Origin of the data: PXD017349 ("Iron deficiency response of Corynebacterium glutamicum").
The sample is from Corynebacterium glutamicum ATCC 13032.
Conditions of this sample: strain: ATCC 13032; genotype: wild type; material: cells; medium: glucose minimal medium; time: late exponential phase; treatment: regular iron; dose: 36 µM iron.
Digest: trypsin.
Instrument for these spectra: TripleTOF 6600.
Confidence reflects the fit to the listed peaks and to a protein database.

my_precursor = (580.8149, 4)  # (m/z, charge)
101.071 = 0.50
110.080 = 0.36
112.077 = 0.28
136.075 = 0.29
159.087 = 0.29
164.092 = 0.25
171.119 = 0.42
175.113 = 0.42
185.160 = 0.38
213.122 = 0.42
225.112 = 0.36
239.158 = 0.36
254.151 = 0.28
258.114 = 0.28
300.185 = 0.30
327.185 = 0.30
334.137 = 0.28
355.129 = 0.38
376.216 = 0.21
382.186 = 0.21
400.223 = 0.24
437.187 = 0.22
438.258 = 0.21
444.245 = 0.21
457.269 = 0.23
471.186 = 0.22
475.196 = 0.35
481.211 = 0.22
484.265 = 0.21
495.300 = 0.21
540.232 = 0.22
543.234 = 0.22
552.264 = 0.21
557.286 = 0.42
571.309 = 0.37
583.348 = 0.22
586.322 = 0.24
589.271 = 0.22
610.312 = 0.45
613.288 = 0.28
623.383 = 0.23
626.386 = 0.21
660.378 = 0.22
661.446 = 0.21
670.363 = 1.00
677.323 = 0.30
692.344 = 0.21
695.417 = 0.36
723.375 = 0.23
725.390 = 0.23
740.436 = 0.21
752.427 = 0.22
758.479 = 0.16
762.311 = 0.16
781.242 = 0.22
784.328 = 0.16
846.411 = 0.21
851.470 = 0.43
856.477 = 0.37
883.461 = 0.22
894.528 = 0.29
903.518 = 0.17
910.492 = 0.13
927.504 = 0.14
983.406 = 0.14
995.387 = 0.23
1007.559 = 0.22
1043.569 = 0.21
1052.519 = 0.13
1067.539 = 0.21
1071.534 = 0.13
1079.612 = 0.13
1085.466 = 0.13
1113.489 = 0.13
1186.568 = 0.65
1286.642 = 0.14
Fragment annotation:
- y5, 557.286
- y6 +I, 670.363
- y8 +SV, 856.477
- y9 +A, 927.504
- y11 +GS, 1071.534
- y12 +D, 1186.568
- b7, 851.470
- y3-NH3, 382.186
- y7-H2O(2+), 376.216
- y9-NH3, 910.492
- imm Q, 101.071
Candidate peptides:
#1 VRPEQIQAIVDGSASVIGTSHR (90%)
Modifications: none
Monoisotopic mass: 2319.2295 Da
Precursor error: +0.4 ppm
Matched intensity: 20%
Cleavages seen: 7 of 21
Protein's organism: Corynebacterium glutamicum
Measured neutral mass: 2319.230 Da